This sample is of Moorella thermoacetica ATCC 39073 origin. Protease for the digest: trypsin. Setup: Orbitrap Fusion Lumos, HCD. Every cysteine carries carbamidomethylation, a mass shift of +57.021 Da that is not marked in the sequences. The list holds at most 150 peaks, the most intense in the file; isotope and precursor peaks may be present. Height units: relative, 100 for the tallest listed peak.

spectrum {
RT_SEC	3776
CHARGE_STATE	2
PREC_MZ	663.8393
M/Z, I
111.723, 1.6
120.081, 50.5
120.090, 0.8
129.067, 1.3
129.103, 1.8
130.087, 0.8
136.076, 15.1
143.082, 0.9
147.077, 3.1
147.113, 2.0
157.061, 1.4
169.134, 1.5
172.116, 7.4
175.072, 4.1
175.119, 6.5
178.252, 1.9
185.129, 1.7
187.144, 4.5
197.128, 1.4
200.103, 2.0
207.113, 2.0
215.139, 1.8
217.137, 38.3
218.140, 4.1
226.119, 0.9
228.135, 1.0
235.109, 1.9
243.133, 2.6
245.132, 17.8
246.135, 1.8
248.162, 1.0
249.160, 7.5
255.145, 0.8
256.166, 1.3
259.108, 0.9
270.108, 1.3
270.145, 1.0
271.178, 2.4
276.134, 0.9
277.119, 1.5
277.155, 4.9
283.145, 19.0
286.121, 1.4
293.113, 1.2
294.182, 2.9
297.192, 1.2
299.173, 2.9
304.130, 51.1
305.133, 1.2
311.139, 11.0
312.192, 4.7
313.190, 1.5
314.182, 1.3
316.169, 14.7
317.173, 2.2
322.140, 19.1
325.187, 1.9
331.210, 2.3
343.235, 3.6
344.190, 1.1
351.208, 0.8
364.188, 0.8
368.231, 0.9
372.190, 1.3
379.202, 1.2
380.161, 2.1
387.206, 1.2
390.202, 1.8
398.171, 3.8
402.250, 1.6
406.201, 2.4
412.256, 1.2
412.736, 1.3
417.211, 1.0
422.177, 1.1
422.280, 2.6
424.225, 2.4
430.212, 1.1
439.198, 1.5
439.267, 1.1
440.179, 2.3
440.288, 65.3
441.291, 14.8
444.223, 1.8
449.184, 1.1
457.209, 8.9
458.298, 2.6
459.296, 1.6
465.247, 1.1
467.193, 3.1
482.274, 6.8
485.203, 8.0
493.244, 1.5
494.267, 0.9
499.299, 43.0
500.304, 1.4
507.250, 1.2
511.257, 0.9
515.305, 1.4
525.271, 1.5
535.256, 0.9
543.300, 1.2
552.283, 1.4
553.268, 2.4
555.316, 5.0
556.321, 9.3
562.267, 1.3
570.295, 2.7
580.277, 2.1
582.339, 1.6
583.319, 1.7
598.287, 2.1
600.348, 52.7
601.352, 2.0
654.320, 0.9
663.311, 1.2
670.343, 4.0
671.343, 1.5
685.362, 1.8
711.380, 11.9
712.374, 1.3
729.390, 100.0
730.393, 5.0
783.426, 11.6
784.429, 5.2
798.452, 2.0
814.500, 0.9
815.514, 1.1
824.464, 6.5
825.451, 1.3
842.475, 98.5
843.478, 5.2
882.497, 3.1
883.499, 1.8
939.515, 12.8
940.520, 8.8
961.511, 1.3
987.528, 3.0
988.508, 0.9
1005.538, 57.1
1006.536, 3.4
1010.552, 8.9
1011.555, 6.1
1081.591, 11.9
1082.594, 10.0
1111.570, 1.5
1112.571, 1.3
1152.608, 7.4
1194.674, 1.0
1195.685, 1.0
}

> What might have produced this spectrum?
1) SSFYLETPAGVR | high

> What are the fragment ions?
120.081 F immonium
129.067 internal-AG
136.076 Y immonium
147.077 a2
157.061 b2-18
175.072 b2
175.119 y1
207.113 internal-SF-28
215.139 internal-LE-28
226.119 internal-PAG
228.135 internal-AGV
235.109 internal-SF
243.133 internal-LE
249.160 internal-YL-28
270.145 internal-TPA
277.155 internal-YL
283.145 internal-FY-28
304.130 b3-18
305.133 b3-18 iso1
311.139 internal-FY
314.182 y3-17
322.140 b3
325.187 internal-PAGV
331.210 y3
380.161 internal-SFY-18
398.171 internal-SFY
402.250 y4
406.201 internal-YLE
412.736 y8-18^2
424.225 internal-FYL
457.209 a4
467.193 b4-18
482.274 y5-17
485.203 b4
494.267 y9-18^2
499.299 y5
500.304 y5 iso1
511.257 internal-SFYL
553.268 internal-FYLE
570.295 a5
580.277 b5-18
582.339 y6-18
583.319 y6-17
598.287 b5
600.348 y6
601.352 y6 iso1
711.380 y7-18
729.390 y7
730.393 y7 iso1
824.464 y8-18
825.451 y8-17
842.475 y8
843.478 y8 iso1
987.528 y9-18
988.508 y9-17
1005.538 y9
1006.536 y9 iso1
1152.608 y10

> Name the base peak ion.
m/z: 729.390 | Ion: y7 | Description: the last 7 residues (ETPAGVR), charge 1+

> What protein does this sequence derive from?
Zn-dependent hydrolases of the beta-lactamase fold protein (Moth_0731, Q2RKJ0), residues 7 to 18; the same sequence is also encoded elsewhere (other genes: 2).

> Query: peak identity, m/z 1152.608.
Ion y10 is the peak at m/z 1152.608: the last 10 residues (FYLETPAGVR), charge 1+.